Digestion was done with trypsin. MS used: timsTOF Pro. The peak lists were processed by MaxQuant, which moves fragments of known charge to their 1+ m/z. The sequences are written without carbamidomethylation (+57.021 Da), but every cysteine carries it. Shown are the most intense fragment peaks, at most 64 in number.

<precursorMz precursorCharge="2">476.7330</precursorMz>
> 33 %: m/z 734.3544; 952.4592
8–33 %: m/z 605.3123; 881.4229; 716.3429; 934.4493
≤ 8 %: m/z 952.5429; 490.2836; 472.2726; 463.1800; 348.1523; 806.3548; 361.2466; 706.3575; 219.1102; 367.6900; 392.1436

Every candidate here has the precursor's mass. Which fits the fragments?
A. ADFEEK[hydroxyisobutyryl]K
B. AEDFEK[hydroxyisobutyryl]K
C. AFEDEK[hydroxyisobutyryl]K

(C)
b and y ions that find a matching peak: 5 for A, 5 for B and 9 for C.

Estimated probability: 90%
Peak identities:
b2	219.1102
b3	348.1523
y2	361.2466
internal-FED	392.1436
b4	463.1800
y3-18	472.2726
y3	490.2836
y4	605.3123
y5-18	716.3429
y5	734.3544
b6	806.3548
y6	881.4229
precursor	952.4592